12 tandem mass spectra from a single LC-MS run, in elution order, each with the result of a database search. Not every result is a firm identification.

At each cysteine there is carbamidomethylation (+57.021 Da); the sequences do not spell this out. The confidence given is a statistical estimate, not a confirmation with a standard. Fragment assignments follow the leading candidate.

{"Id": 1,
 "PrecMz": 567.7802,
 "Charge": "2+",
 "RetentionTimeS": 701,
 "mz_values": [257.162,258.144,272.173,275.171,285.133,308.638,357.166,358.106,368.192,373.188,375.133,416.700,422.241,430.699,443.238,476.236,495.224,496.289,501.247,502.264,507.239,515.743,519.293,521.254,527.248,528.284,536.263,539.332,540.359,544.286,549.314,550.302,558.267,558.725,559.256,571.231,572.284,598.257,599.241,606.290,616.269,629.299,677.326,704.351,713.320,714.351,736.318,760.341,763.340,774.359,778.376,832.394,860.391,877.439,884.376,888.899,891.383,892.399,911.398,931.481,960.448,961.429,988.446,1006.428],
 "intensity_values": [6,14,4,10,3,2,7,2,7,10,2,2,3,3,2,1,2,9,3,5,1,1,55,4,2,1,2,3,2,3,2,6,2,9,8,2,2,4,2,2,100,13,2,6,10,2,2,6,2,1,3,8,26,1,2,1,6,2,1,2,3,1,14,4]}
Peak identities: 257.16 is y2-H2O; 258.14 is y2-NH3; 275.17 is y2; 308.64 is b5(2+); 357.17 is b6(2+); 373.19 is PFQ internal; 422.24 is y3; 430.70 is b7(2+); 501.25 is b4; 502.26 is y4-NH3; 519.29 is y4; 598.26 is b5-H2O; 599.24 is b5-NH3; 616.27 is b5; 713.32 is b6; 832.39 is a7; 860.39 is b7; 988.45 is b8
Plausible peptides: {"SRQEDPFQK": "98%"}

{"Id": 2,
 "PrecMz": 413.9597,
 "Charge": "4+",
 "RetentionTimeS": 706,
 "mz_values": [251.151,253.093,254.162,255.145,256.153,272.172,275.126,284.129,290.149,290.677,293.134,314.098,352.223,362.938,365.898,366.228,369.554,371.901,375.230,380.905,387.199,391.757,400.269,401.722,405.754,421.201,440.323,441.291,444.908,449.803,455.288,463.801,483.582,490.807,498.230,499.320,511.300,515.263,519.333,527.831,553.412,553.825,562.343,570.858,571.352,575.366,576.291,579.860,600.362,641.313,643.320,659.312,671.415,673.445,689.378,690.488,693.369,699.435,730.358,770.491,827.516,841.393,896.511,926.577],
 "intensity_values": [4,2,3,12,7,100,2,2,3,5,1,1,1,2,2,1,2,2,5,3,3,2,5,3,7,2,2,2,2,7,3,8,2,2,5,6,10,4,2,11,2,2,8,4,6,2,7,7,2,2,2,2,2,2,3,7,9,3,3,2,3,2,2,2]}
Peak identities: 362.94 is y13(4+); 421.20 is y7(2+); 483.58 is y13(3+); 641.31 is y5; 841.39 is y7
Plausible peptides: {"GFPAKDPVAEGHHYK": "60%"}

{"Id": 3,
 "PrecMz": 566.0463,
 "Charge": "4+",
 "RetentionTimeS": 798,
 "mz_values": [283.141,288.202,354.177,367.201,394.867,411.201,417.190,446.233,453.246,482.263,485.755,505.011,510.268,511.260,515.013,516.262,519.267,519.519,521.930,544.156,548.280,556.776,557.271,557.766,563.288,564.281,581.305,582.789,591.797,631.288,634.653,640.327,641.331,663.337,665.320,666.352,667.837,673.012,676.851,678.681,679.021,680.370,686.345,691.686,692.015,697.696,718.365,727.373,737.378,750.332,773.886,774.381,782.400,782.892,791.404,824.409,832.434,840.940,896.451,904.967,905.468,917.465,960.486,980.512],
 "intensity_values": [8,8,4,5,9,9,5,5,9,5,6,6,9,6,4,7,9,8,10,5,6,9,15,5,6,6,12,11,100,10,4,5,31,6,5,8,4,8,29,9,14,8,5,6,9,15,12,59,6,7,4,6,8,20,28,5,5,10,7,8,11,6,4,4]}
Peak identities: 283.14 is GPQ internal; 354.18 is PQQ internal; 394.87 is y10(3+); 411.20 is GPQQ internal; 453.25 is b5; 485.76 is y8(2+); 564.28 is b6-NH3; 581.31 is b6; 582.79 is y10-H2O(2+); 591.80 is y10(2+); 641.33 is y11(2+); 676.85 is y12(2+); 678.68 is y18(3+); 679.02 is y18(3+) iso1; 680.37 is b7; 697.70 is y19(3+); 718.37 is y13-H2O(2+); 727.37 is y13(2+); 782.40 is y14-H2O(2+); 782.89 is y14-NH3(2+); 791.40 is y14(2+); 840.94 is y15(2+); 896.45 is y16-NH3(2+); 904.97 is y16(2+); 905.47 is y16(2+) iso1; 960.49 is y17-NH3(2+); 980.51 is b10
Plausible peptides: {"GLGPQQVQTAVPDRDKGEHTK": "99%"}
Probable co-eluting peptide: RMEVDQDSATPTYGK, 3+, precursor 566.60. Ions: 367.20 is y3; 417.19 is b3; 516.26 is b4; 631.29 is b5

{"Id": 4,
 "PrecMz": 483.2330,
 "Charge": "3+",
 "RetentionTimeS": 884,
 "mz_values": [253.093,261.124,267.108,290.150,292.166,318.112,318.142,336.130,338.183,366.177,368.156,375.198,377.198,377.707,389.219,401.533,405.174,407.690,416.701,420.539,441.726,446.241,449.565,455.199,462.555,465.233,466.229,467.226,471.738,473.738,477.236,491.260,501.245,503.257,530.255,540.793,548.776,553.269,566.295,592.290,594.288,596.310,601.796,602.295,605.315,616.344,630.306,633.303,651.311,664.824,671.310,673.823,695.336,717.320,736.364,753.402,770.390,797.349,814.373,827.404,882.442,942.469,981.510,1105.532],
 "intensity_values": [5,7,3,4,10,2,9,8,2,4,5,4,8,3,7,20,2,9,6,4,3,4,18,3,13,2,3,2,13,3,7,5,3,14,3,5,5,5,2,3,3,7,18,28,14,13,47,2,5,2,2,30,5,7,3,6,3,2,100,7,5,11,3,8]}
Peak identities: 261.12 is PY internal; 292.17 is YK internal; 318.14 is GPY internal; 338.18 is y2; 389.22 is PYK internal; 401.53 is y9(3+); 405.17 is SGPY internal; 407.69 is y6(2+); 420.54 is y10(3+); 446.24 is GPYK internal; 471.74 is y7(2+); 501.25 is y3; 553.27 is y8(2+); 601.80 is y9(2+); 602.30 is y4; 630.31 is y10(2+); 633.30 is PDTYR internal; 673.82 is y11(2+); 717.32 is y5; 797.35 is y6-NH3; 814.37 is y6; 942.47 is y7; 1105.53 is y8
Plausible peptides: {"TSGPYKPDTYRY": "99%"}

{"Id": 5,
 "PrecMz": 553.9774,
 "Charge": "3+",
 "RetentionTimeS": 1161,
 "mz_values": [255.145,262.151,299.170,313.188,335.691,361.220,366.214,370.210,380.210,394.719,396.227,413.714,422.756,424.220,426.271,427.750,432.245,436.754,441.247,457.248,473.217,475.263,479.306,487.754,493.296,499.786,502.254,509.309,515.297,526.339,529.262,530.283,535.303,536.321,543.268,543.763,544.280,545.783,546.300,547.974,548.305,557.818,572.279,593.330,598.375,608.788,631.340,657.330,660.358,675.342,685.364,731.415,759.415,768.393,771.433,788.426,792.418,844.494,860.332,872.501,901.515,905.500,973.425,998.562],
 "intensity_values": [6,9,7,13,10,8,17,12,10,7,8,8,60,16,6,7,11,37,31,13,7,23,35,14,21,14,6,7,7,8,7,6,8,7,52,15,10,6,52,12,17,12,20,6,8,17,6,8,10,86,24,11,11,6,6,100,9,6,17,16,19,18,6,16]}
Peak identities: 262.15 is y2; 361.22 is y3; 380.21 is b6(2+); 394.72 is y7(2+); 427.75 is b7-H2O(2+); 436.75 is b7(2+); 457.25 is y4-H2O; 475.26 is y4; 493.30 is b8(2+); 515.30 is b4; 546.30 is y5; 547.97 is precursor-H2O(3+); 548.31 is precursor-NH3(3+); 557.82 is b9(2+); 593.33 is b10(2+); 657.33 is y6-H2O; 675.34 is y6; 759.42 is b6; 771.43 is y13-NH3(2+); 788.43 is y7; 872.50 is b7; 901.52 is y8
Plausible peptides: {"TERKPFLLEANVSR": "99%"}

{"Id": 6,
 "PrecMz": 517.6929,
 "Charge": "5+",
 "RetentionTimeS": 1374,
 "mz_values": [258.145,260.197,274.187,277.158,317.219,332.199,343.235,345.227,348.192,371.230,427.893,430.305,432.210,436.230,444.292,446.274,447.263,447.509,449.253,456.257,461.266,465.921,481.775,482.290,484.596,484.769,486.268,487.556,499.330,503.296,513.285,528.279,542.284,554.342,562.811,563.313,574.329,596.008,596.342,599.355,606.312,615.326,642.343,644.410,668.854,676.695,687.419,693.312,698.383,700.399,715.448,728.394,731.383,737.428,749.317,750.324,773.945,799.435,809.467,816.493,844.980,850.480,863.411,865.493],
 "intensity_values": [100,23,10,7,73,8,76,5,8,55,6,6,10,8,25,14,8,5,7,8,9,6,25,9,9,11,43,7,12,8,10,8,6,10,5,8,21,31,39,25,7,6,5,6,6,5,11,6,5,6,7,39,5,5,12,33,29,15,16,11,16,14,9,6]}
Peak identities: 258.15 is SIG internal; 274.19 is y2; 371.23 is SIGL internal; 444.29 is y4; 486.27 is b4; 596.01 is y18(3+); 596.34 is y18(3+) iso1; 599.36 is b5; 644.41 is y6; 676.70 is b20(3+); 700.40 is y21(3+); 715.45 is y7; 728.39 is b6; 773.95 is y15(2+); 799.44 is b7; 809.47 is y16(2+); 816.49 is y8; 844.98 is y17(2+)
Plausible peptides: {"RTLDLEAPAAPGRPSHVTASIGLVR": "99%"}

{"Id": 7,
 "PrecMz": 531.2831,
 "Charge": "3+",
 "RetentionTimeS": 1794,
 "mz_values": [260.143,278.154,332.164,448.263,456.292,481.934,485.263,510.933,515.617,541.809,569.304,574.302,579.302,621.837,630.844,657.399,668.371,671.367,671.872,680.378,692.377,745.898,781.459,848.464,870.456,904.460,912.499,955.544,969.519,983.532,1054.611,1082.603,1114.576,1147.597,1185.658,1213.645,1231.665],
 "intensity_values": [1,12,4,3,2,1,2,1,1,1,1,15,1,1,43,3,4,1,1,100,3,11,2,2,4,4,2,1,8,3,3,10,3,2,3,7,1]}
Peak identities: 260.14 is y2-H2O; 278.15 is y2; 332.16 is b3; 448.26 is y4; 456.29 is VISR internal; 574.30 is y10(2+); 579.30 is y5; 621.84 is y11-H2O(2+); 630.84 is y11(2+); 671.87 is y12-NH3(2+); 680.38 is y12(2+); 745.90 is y13(2+); 904.46 is y8; 1147.60 is y10
Plausible peptides: {"TMVISRPDLMGLMK": "99%"}

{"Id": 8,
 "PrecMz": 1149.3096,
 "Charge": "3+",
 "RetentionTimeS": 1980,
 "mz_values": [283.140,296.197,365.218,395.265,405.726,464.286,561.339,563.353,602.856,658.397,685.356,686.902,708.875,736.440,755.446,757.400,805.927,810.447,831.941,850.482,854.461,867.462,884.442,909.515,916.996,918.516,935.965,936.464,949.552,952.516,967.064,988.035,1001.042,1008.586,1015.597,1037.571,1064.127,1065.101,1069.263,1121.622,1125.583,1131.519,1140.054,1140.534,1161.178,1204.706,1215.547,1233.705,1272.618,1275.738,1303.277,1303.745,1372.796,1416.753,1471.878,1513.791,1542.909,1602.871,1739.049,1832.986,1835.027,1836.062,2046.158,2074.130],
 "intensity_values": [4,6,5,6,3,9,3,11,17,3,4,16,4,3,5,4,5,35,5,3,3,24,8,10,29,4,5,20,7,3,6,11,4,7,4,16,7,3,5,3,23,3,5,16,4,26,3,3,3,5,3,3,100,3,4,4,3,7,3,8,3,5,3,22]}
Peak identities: 283.14 is QPG internal; 296.20 is PVV internal; 365.22 is PPVA internal; 395.27 is PVVV internal; 405.73 is y8(2+); 464.29 is PPVAV internal; 561.34 is PPPVAV internal; 563.35 is PAPVVV internal; 602.86 is y12(2+); 686.90 is y14(2+); 708.88 is b13(2+); 736.44 is y15(2+); 757.40 is b14(2+); 805.93 is b15(2+); 810.45 is y8; 854.46 is b16(2+); 909.52 is y9; 952.52 is b18(2+); 967.06 is y20(2+); 988.04 is b19(2+); 1008.59 is y10; 1015.60 is y21(2+); 1037.57 is b20(2+); 1064.13 is y22(2+); 1121.62 is b22(2+); 1125.58 is b10; 1161.18 is y24(2+); 1204.71 is y12; 1275.74 is y13; 1303.28 is y26(2+); 1372.80 is y14; 1416.75 is b13; 1471.88 is y15; 1513.79 is b14; 1542.91 is y16; 1602.87 is y32(2+); 1739.05 is y18; 1836.06 is y19; 2074.13 is b20
Plausible peptides: {"LQPGQSMVQRPPPPPPPVAVPAPVVVPPEVAAAR": "90%"}

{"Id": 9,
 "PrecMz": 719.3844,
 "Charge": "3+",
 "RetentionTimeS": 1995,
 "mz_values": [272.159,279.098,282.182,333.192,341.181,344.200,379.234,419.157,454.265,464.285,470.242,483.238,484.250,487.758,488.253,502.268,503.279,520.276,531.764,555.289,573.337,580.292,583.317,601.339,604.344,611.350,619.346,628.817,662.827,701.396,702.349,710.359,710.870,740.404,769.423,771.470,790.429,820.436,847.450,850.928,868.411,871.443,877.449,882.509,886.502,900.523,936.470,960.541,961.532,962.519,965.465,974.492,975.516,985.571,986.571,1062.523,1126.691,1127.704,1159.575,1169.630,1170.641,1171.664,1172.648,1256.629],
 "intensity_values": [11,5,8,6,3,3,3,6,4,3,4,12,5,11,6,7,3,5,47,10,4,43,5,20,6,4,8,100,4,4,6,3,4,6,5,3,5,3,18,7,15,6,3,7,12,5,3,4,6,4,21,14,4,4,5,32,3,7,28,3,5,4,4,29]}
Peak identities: 272.16 is b3; 282.18 is PAL internal; 379.23 is PALP internal; 483.24 is y9(2+); 502.27 is b5-H2O; 520.28 is b5; 531.76 is y10(2+); 555.29 is y5; 573.34 is PALPPP internal; 580.29 is y11(2+); 601.34 is b6-H2O; 619.35 is b6; 628.82 is y12(2+); 769.42 is b8-H2O; 868.41 is y8; 882.51 is b9-H2O; 900.52 is b9; 965.47 is y9; 1062.52 is y10; 1159.58 is y11; 1256.63 is y12
Plausible peptides: {"SAIFTVPALPPPPPSEPGPER": "90%"}
Probable co-eluting peptide: AREVGQVMLGQVDGLALEIR, 3+, precursor 718.73. Ions: 740.40 is b7; 771.47 is y7; 871.44 is b8; 886.50 is y8; 985.57 is y9; 1170.64 is y11

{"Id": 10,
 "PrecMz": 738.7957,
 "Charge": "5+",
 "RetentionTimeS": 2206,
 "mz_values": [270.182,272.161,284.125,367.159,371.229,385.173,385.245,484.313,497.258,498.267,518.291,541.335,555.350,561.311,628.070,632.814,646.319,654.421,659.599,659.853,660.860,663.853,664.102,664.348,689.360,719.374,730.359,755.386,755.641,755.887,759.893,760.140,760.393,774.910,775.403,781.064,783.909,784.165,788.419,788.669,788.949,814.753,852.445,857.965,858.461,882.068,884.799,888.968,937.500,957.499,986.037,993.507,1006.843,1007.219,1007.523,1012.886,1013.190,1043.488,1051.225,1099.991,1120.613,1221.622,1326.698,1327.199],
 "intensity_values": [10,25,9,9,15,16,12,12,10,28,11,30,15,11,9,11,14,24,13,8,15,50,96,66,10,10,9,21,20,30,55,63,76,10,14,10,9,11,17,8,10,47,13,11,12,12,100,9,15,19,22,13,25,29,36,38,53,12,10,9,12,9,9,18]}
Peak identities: 270.18 is b3; 272.16 is TGL internal; 284.13 is PEG internal; 371.23 is b4; 385.17 is PEGT internal; 385.25 is TGLL internal; 498.27 is y4; 518.29 is y10(2+); 541.34 is b6; 654.42 is b7; 660.86 is y13(2+); 774.91 is y15(2+); 781.06 is y22(3+); 814.75 is y23(3+); 852.45 is y24(3+); 884.80 is y25(3+); 888.97 is y17(2+); 937.50 is y27(3+); 957.50 is y18(2+); 1221.62 is y23(2+); 1326.70 is y25(2+); 1327.20 is y25(2+) iso1
Plausible peptides: {"AVVTGLLPEGTPLTEAQVHEVLDAVDRAPAAAPPER": "90%"}

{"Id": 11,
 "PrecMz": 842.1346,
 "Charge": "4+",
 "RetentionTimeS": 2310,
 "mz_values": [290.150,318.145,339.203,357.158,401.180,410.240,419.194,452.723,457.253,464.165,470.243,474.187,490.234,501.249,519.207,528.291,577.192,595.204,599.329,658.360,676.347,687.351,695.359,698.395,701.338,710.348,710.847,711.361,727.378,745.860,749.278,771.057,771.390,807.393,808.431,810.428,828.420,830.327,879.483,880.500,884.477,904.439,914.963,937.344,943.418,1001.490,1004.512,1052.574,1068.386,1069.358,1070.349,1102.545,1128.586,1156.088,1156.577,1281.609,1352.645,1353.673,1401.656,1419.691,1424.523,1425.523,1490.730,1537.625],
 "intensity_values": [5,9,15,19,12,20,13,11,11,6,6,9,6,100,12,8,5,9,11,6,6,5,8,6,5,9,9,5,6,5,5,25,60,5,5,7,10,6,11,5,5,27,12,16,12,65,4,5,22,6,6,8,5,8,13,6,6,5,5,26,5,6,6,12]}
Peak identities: 318.15 is PGY internal; 339.20 is QLP internal; 357.16 is PMQ internal; 410.24 is PQIA internal; 419.19 is PGYT internal; 452.72 is y9(2+); 464.17 is b5; 470.24 is PMQL internal; 474.19 is PGMGM internal; 501.25 is y10(2+); 577.19 is b6-H2O; 595.20 is b6; 676.35 is y7; 695.36 is PMQLPQ internal; 701.34 is y14-H2O(2+); 710.35 is y14(2+); 710.85 is y14(2+) iso1; 745.86 is y15(2+); 749.28 is b8; 807.39 is y8; 904.44 is y9; 914.96 is y18(2+); 937.34 is b10; 1001.49 is y10; 1068.39 is b11; 1102.55 is y11; 1401.66 is y14-H2O; 1419.69 is y14; 1424.52 is b14; 1425.52 is b14 iso1; 1490.73 is y15; 1537.63 is b15
Plausible peptides: {"MMSGGMPGMGMPMQLPQIAPGYTPPMGQAAMAK": "90%"}

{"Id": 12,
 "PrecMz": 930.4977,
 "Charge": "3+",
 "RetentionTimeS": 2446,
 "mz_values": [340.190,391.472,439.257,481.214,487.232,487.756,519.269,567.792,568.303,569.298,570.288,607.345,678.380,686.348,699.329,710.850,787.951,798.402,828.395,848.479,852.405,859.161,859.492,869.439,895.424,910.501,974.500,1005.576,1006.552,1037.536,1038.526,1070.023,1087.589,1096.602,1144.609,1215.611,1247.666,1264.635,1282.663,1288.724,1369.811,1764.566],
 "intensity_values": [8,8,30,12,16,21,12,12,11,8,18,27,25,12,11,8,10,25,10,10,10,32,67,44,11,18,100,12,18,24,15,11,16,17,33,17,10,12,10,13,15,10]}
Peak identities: 439.26 is PILD internal; 487.76 is y9(2+); 570.29 is b6; 607.35 is PAPILD internal; 699.33 is b7; 798.40 is b8; 852.41 is b9-NH3; 869.44 is b9; 910.50 is y9-CH4SO; 974.50 is y9; 1037.54 is b11; 1087.59 is y10; 1144.61 is y11; 1247.67 is b13
Plausible peptides: {"QVDAGVEVAPAPILDVAGLPNDLM(+15.99)AAVK": "90%"}

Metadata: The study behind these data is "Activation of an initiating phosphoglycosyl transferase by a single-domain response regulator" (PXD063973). The analysed material came from Myxococcus xanthus DK 1622. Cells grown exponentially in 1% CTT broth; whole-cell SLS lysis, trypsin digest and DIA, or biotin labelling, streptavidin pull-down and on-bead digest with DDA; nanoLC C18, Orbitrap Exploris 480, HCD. The digesting enzyme was trypsin. Precursors were fragmented using HCD; instrument: Orbitrap Exploris 480.